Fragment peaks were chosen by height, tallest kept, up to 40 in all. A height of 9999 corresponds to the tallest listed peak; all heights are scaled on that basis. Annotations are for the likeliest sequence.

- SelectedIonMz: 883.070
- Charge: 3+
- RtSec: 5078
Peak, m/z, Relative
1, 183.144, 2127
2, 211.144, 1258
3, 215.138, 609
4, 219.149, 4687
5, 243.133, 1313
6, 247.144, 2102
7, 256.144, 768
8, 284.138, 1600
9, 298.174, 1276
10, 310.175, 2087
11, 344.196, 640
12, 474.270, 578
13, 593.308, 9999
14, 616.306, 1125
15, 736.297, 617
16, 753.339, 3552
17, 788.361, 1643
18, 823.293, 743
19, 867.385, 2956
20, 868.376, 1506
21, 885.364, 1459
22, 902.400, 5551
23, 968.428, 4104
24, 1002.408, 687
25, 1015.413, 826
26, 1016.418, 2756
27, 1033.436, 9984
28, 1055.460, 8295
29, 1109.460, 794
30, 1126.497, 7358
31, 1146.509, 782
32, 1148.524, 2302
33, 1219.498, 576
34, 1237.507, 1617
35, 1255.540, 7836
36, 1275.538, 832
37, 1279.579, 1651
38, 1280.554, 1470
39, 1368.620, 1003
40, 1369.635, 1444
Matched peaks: 211.144 [internal PI]; 215.138 [internal LE-CO]; 219.149 [a2]; 243.133 [internal LE]; 247.144 [b2]; 256.144 [internal PW-CO]; 284.138 [internal PW]; 298.174 [internal PIS]; 310.175 [y2]; 344.196 [b3]; 593.308 [y4]; 616.306 [internal PISGFN]; 753.339 [y5]; 867.385 [y6]; 968.428 [y7]; 1055.460 [y8]; 1126.497 [y9]; 1255.540 [y10]; 1279.579 [b12]; 1368.620 [y11]; 1369.635 [y11 isotope]
Possible identities:
- FVPISGFNGDNMLEASTNC(+57.02)PWYK (almost certain)
Modifications: carbamidomethylation on C19 | Chemical formula: C119H171N29O36S2 | Theoretical neutral mass: 2646.1883 Da | Bond coverage: 11 of 22 | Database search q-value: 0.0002 | Taxon: Sordaria macrospora | Measured neutral mass: 2646.188 Da | Cleavage: one end was not made by the enzyme | Residues whose order the peaks leave open: F1-V2, I4-M12, P20-W21, Y22-K23

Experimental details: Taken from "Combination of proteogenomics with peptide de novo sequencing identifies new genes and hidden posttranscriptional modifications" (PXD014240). Taxonomy: Sordaria macrospora. The sample: strain: R19027 (wild type); genotype: wild type; genome: PRJNA391581; material: mycelium; time: 7 days; medium: BMM liquid medium; method: trypsin digestion, pH 8. The proteins were cleaved with trypsin.